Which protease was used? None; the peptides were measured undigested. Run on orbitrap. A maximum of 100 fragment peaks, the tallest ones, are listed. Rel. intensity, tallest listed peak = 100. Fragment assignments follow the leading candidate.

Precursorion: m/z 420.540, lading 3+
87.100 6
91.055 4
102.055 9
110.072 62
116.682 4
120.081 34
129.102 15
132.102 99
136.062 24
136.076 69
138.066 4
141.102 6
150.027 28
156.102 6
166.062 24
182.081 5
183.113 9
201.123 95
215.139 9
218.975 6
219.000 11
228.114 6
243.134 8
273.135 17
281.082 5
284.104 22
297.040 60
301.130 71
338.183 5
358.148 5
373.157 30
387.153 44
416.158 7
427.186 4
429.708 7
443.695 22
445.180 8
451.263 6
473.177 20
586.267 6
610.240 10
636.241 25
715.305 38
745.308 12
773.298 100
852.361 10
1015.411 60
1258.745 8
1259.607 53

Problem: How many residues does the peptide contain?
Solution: A total of 10 residues.

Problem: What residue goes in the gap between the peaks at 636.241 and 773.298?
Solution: That is a gap of 137.057, so it matches histidine (H) (residue mass 137.059).

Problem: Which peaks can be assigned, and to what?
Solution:
| m/z | ion |
|---|---|
| 102.06 | imm(E) |
| 110.07 | imm(H) |
| 132.10 | y1 |
| 136.08 | imm(Y) |
| 215.14 | int LE-CO |
| 243.13 | int LE |
| 273.14 | a2 |
| 301.13 | b2 |
| 358.15 | int YGH |
| 387.15 | b6++ |
| 416.16 | b3 |
| 443.70 | b7++ |
| 473.18 | int HDYG |
| 636.24 | b5 |
| 745.31 | a6 |
| 773.30 | b6 |
| 1259.61 | precursor |

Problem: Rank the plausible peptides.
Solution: {"YHDYGHLELI": "99%"}